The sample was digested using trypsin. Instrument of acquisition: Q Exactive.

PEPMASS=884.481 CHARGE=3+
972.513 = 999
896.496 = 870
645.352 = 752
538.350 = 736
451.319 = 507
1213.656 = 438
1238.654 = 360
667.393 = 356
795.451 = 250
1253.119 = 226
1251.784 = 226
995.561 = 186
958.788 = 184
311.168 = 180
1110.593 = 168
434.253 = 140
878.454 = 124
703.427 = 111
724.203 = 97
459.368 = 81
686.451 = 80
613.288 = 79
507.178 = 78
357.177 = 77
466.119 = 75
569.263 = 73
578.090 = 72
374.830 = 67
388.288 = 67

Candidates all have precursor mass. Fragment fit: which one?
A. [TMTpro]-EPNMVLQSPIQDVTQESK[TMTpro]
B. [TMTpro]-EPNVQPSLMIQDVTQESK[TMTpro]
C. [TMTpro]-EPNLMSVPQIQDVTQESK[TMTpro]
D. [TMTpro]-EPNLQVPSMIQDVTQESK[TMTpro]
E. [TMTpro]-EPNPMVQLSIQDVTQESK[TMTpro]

Best fit: E
How many b and y ions does each candidate match? 10 for A, 10 for B, 10 for C, 10 for D and 12 for E.

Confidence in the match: 0.99
Peak assignments: 357.177 internal IQD, 434.253 b1, 451.319 y1, 538.350 y2, 645.352 b3, 667.393 y3, 795.451 y4, 896.496 y5, 972.513 b6, 995.561 y6, 1110.593 y7, 1213.656 b8, 1238.654 y8